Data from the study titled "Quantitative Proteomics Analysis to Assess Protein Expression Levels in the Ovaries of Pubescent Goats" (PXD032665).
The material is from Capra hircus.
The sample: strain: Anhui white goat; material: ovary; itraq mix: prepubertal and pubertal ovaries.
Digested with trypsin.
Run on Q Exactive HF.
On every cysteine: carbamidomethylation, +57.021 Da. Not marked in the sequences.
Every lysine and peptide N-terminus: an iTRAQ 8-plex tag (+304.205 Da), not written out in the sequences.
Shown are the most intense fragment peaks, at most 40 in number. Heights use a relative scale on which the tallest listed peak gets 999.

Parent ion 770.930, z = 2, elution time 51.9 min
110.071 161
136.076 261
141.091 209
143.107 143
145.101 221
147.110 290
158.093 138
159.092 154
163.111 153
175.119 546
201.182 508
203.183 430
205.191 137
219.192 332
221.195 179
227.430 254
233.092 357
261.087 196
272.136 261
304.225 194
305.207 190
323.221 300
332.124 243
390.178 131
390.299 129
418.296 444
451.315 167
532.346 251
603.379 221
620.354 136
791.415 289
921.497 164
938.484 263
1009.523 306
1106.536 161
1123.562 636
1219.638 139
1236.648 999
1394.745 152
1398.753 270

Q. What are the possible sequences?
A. LNAFGNAFLNR
P(correct): 99%
Other possibilities: none

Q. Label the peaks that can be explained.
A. 158.093 is y_1-NH3, 175.119 is y_1, 272.136 is y_2-NH3, 390.178 is int. NAFG, 390.299 is a_1, 418.296 is b_1, 532.346 is b_2, 603.379 is b_3, 620.354 is y_5, 791.415 is y_7, 921.497 is b_6, 938.484 is y_8, 1009.523 is y_9, 1106.536 is y_10-NH3, 1123.562 is y_10

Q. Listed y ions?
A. y1, y5, y7, y8, y9 and y10.

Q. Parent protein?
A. EH domain-containing protein 1 (A0A8C2RD19), residues 142 to 152; the same sequence is also encoded elsewhere (other genes: 3).